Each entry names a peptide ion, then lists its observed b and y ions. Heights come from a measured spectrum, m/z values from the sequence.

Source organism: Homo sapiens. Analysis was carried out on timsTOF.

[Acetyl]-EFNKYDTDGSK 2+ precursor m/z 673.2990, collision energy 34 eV
mz:319.129 ab:536 <b2>
mz:433.172 ab:179 <b3>
mz:507.241 ab:999 <y5>
mz:561.267 ab:463 <b4>
mz:622.268 ab:443 <y6>
mz:724.330 ab:357 <b5>
mz:785.331 ab:913 <y7>
mz:839.357 ab:602 <b6>
mz:913.426 ab:265 <y8>
mz:940.405 ab:278 <b7>
mz:1027.469 ab:298 <y9>
mz:1055.432 ab:622 <b8>
mz:1174.537 ab:258 <y10>

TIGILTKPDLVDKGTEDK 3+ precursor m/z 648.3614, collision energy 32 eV
mz:262.140 ab:147 <y2>
mz:272.160 ab:313 <b3>
mz:385.245 ab:523 <b4>
mz:391.182 ab:147 <y3>
mz:396.690 ab:286 <y7^2>
mz:492.230 ab:135 <y4>
mz:502.767 ab:421 <y9^2>
mz:549.251 ab:120 <y5>
mz:599.376 ab:144 <b6>
mz:608.806 ab:187 <y11^2>
mz:672.854 ab:346 <y12^2>
mz:677.346 ab:256 <y6>
mz:723.378 ab:259 <y13^2>
mz:727.471 ab:153 <b7>
mz:779.920 ab:999 <y14^2>
mz:792.373 ab:129 <y7>
mz:836.462 ab:129 <y15^2>
mz:841.472 ab:451 <b16^2>
mz:864.973 ab:821 <y16^2>
mz:891.442 ab:162 <y8>
mz:898.986 ab:175 <b17^2>
mz:921.515 ab:244 <y17^2>
mz:939.551 ab:132 <b9>
mz:1004.526 ab:250 <y9>
mz:1052.635 ab:169 <b10>
mz:1119.553 ab:138 <y10>
mz:1216.606 ab:409 <y11>
mz:1445.748 ab:220 <y13>

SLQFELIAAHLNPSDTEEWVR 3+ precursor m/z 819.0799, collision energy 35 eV
mz:329.182 ab:470 <b3>
mz:460.267 ab:403 <y3>
mz:476.250 ab:313 <b4>
mz:559.759 ab:999 <y9^2>
mz:589.309 ab:671 <y4>
mz:605.293 ab:671 <b5>
mz:718.352 ab:462 <y5>
mz:718.377 ab:365 <b6>
mz:777.371 ab:641 <y13^2>
mz:812.889 ab:388 <y14^2>
mz:819.400 ab:313 <y6>
mz:831.461 ab:723 <b7>
mz:869.431 ab:813 <y15^2>
mz:869.444 ab:723 <b16^2>
mz:925.973 ab:932 <y16^2>
mz:934.427 ab:343 <y7>
mz:973.535 ab:485 <b9>
mz:990.495 ab:634 <y17^2>
mz:998.487 ab:507 <b18^2>
mz:1021.458 ab:358 <y8>
mz:1064.029 ab:887 <y18^2>
mz:1110.594 ab:447 <b10>
mz:1118.511 ab:261 <y9>
mz:1128.058 ab:827 <y19^2>
mz:1184.600 ab:604 <y20^2>
mz:1232.554 ab:671 <y10>
mz:1337.721 ab:589 <b12>
mz:1482.697 ab:641 <y12>

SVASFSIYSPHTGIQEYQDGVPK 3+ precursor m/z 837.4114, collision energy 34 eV
mz:244.166 ab:314 <y2>
mz:258.145 ab:489 <b3>
mz:345.177 ab:520 <b4>
mz:400.255 ab:644 <y4>
mz:492.245 ab:623 <b5>
mz:579.277 ab:268 <b6>
mz:643.341 ab:397 <y6>
mz:692.361 ab:247 <b7>
mz:724.364 ab:371 <b14^2>
mz:736.362 ab:958 <y13^2>
mz:784.889 ab:716 <y14^2>
mz:806.404 ab:160 <y7>
mz:828.405 ab:582 <y15^2>
mz:855.425 ab:381 <b8>
mz:909.936 ab:999 <y16^2>
mz:935.447 ab:453 <y8>
mz:942.457 ab:319 <b9>
mz:966.479 ab:824 <y17^2>
mz:998.476 ab:247 <b18^2>
mz:1009.995 ab:633 <y18^2>
mz:1063.505 ab:293 <y9>
mz:1083.529 ab:994 <y19^2>
mz:1084.500 ab:536 <b20^2>
mz:1127.045 ab:726 <y20^2>
mz:1134.034 ab:196 <b21^2>
mz:1162.563 ab:793 <y21^2>
mz:1176.568 ab:149 <b11>

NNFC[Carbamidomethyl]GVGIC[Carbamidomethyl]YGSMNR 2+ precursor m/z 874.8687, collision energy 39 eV
mz:229.093 ab:486 <b2>
mz:289.162 ab:186 <y2>
mz:376.162 ab:999 <b3>
mz:420.202 ab:339 <y3>
mz:507.234 ab:410 <y4>
mz:536.192 ab:622 <b4>
mz:564.256 ab:655 <y5>
mz:593.214 ab:404 <b5>
mz:692.282 ab:562 <b6>
mz:727.319 ab:513 <y6>
mz:749.304 ab:322 <b7>
mz:862.388 ab:284 <b8>
mz:887.350 ab:874 <y7>
mz:1000.434 ab:295 <y8>
mz:1022.418 ab:437 <b9>
mz:1057.455 ab:371 <y9>
mz:1156.524 ab:169 <y10>
mz:1213.545 ab:475 <y11>
mz:1242.503 ab:262 <b11>
mz:1329.535 ab:213 <b12>
mz:1373.576 ab:289 <y12>
mz:1520.644 ab:262 <y13>

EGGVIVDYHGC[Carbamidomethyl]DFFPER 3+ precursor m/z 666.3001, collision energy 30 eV
mz:401.214 ab:703 <y3>
mz:456.245 ab:514 <b5>
mz:548.283 ab:528 <y4>
mz:670.341 ab:823 <b7>
mz:695.351 ab:408 <y5>
mz:721.793 ab:457 <y11^2>
mz:771.328 ab:746 <y12^2>
mz:827.870 ab:999 <y13^2>
mz:877.404 ab:218 <y14^2>
mz:905.914 ab:725 <y15^2>
mz:970.409 ab:190 <y7>
mz:1027.430 ab:218 <y8>
mz:1164.489 ab:633 <y9>

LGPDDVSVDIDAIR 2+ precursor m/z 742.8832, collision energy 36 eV
mz:359.240 ab:326 <y3>
mz:383.193 ab:196 <b4>
mz:474.267 ab:289 <y4>
mz:498.219 ab:178 <b5>
mz:587.351 ab:411 <y5>
mz:597.288 ab:263 <b6>
mz:684.320 ab:285 <b7>
mz:702.378 ab:999 <y6>
mz:783.388 ab:148 <b8>
mz:801.446 ab:340 <y7>
mz:888.479 ab:470 <y8>
mz:898.415 ab:314 <b9>
mz:987.547 ab:481 <y9>
mz:1011.499 ab:130 <b10>
mz:1102.574 ab:548 <y10>
mz:1126.526 ab:255 <b11>
mz:1217.601 ab:200 <y11>
mz:1310.647 ab:130 <b13>
mz:1314.654 ab:115 <y12>
mz:1371.675 ab:122 <y13>

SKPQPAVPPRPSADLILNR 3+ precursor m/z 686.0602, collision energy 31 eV
mz:402.246 ab:97 <y3>
mz:441.246 ab:184 <b4>
mz:451.259 ab:181 <y8^2>
mz:529.809 ab:122 <b10^2>
mz:538.298 ab:117 <b5>
mz:609.336 ab:81 <b6>
mz:628.414 ab:245 <y5>
mz:657.370 ab:170 <b13^2>
mz:674.888 ab:198 <y12^2>
mz:708.404 ab:224 <b7>
mz:714.883 ab:189 <b14^2>
mz:724.423 ab:125 <y13^2>
mz:759.941 ab:160 <y14^2>
mz:805.457 ab:118 <b8>
mz:808.468 ab:999 <y15^2>
mz:814.478 ab:65 <y7>
mz:872.497 ab:198 <y16^2>
mz:901.510 ab:55 <y8>
mz:902.509 ab:92 <b9>
mz:921.023 ab:324 <y17^2>
mz:941.531 ab:150 <b18^2>
mz:998.563 ab:72 <y9>

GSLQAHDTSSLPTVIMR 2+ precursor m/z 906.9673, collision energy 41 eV
mz:457.241 ab:362 <b5>
mz:594.299 ab:811 <b6>
mz:709.326 ab:782 <b7>
mz:716.412 ab:709 <y6>
mz:984.438 ab:999 <b10>
mz:1003.560 ab:796 <y9>
mz:1097.522 ab:536 <b11>
mz:1219.635 ab:391 <y11>

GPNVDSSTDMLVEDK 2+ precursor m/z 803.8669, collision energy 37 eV
mz:262.140 ab:999 <y2>
mz:269.124 ab:485 <b3>
mz:368.193 ab:539 <b4>
mz:391.182 ab:139 <y3>
mz:483.220 ab:135 <b5>
mz:490.251 ab:510 <y4>
mz:570.252 ab:219 <b6>
mz:603.335 ab:156 <y5>
mz:657.284 ab:143 <b7>
mz:734.375 ab:219 <y6>
mz:849.402 ab:388 <y7>
mz:873.358 ab:156 <b9>
mz:950.450 ab:177 <y8>
mz:1037.482 ab:291 <y9>
mz:1117.483 ab:173 <b11>
mz:1124.514 ab:164 <y10>
mz:1216.551 ab:97 <b12>
mz:1239.541 ab:388 <y11>
mz:1338.609 ab:219 <y12>

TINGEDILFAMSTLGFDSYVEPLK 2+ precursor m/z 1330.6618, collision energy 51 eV
mz:260.197 ab:795 <y2>
mz:357.250 ab:255 <y3>
mz:486.292 ab:999 <y4>
mz:743.357 ab:805 <b7>
mz:835.456 ab:571 <y7>
mz:856.441 ab:948 <b8>
mz:1003.509 ab:469 <b9>
mz:1097.551 ab:938 <y9>
mz:1154.573 ab:449 <y10>
mz:1455.737 ab:652 <y13>

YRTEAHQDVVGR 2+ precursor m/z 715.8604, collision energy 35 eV
mz:320.172 ab:420 <b2>
mz:430.277 ab:294 <y4>
mz:550.262 ab:495 <b4>
mz:673.363 ab:630 <y6>
mz:758.358 ab:764 <b6>
mz:810.422 ab:403 <y7>
mz:881.459 ab:999 <y8>
mz:886.417 ab:269 <b7>
mz:1001.444 ab:529 <b8>
mz:1100.512 ab:470 <b9>
mz:1199.580 ab:353 <b10>

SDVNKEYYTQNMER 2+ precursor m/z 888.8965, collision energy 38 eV
mz:302.135 ab:999 <b3>
mz:544.273 ab:279 <b5>
mz:549.245 ab:661 <y4>
mz:673.315 ab:580 <b6>
mz:778.351 ab:500 <y6>
mz:836.378 ab:632 <b7>
mz:941.415 ab:580 <y7>
mz:999.442 ab:301 <b8>
mz:1104.478 ab:345 <y8>
mz:1233.521 ab:720 <y9>